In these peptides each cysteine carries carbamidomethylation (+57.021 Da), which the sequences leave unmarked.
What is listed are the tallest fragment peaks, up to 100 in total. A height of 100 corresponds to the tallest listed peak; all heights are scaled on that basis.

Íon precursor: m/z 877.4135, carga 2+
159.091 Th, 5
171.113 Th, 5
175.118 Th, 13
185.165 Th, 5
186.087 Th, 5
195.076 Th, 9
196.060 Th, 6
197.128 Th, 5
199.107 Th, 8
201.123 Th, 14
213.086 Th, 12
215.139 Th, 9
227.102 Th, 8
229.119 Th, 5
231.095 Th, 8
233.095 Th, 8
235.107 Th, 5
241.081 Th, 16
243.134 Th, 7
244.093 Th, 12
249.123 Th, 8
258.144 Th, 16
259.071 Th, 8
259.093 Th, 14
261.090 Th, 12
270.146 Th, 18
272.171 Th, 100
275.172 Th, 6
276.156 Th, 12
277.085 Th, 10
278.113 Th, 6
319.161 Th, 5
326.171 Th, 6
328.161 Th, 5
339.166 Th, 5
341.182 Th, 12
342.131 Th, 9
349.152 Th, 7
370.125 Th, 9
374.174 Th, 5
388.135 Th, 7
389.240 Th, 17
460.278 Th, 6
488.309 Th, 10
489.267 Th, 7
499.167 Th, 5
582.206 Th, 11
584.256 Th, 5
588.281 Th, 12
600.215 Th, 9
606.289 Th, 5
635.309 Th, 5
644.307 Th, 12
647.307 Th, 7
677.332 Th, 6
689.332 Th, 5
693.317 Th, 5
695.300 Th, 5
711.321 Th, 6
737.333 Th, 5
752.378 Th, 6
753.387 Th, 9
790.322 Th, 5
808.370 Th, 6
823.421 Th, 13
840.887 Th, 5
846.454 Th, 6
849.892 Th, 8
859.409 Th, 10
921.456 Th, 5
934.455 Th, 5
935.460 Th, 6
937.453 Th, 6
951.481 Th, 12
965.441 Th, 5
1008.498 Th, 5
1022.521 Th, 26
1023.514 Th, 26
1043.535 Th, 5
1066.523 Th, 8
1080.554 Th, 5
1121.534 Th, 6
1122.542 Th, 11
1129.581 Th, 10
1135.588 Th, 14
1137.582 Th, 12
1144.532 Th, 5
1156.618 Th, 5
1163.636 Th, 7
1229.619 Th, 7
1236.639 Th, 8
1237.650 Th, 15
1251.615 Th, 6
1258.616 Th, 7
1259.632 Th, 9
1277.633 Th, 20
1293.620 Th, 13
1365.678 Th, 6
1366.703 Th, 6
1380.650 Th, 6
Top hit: EMLSPTSAIM(ox)GMGLGDK
Confidence: 0.70
Competing matches: EMLSPTSAIMGM(ox)GLGDK 0.15
The peaks do not settle the modification site.
Peaks accounted for (top candidate):
1293.62: y13+
261.09: b2+
233.10: a2+
1229.62: y13-CH4SO+
647.31: y13++
489.27: y5+
677.33: y7+
1380.65: y14+
937.45: y9+
319.16: y3+
374.17: b3+

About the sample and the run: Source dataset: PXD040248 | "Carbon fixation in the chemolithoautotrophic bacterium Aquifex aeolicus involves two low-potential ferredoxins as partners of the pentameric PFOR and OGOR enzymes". Source organism: Aquifex aeolicus. Experimental condition: strain: VF5; material: cells; medium: SME mineral medium with thiosulfate under H2/CO2; time: late exponential phase; extract: total protein extract (5% SDS), S-Trap digestion. Proteins were cut into peptides with trypsin. Fragmentation: HCD; instrument: Q Exactive.